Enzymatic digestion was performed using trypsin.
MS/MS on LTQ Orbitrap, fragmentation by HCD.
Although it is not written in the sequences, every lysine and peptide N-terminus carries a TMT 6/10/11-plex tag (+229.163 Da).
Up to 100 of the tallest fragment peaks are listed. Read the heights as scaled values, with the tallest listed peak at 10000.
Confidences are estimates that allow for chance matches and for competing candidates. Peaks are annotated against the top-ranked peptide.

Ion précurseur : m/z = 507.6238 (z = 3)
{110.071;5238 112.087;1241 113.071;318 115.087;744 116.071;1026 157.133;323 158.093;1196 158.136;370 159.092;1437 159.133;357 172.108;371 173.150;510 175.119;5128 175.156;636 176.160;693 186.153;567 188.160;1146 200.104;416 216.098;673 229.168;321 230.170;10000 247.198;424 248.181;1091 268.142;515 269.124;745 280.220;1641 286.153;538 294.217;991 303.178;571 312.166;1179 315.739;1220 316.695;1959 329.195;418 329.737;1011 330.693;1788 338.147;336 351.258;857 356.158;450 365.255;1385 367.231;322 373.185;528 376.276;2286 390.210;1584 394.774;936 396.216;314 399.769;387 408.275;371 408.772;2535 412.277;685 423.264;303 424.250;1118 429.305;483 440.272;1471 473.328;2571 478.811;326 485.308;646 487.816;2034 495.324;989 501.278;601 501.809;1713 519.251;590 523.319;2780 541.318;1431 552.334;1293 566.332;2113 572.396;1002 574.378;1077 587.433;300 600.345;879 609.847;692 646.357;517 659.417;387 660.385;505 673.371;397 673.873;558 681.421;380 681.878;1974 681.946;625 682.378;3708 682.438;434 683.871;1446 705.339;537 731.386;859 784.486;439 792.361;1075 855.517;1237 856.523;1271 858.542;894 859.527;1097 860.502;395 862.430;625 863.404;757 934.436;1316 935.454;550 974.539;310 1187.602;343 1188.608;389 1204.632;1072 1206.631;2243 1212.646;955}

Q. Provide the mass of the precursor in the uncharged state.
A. 1519.850 Da, i.e. (m/z − 1.00728) × 3.

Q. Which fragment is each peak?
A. 230.170 = cleaved tag, 175.119 = y1+, 408.772 = b4++, 566.332 = b6++, 501.809 = b5++, 390.210 = y3+, 159.092 = immonium W, 365.255 = b3++, 934.436 = y8+, 112.087 = immonium R-NH3, 158.093 = y1-NH3+, 792.361 = y6+, 329.737 = b2++, 294.217 = b1++, 863.404 = y7+, 609.847 = b7++, 519.251 = y4+, 303.178 = y2+, 673.873 = b8++, 286.153 = y2-NH3+, 705.339 = y5+, 373.185 = y3-NH3+, 399.769 = b4-H2O++, 587.433 = b1+

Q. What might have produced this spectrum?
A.
1. KAASWESQR: 99%

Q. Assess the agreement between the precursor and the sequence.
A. Error in ppm: -1.1 (calculated m/z 507.6244).

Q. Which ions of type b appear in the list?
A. b1, b2, b3, b4, b5, b6, b7 and b8.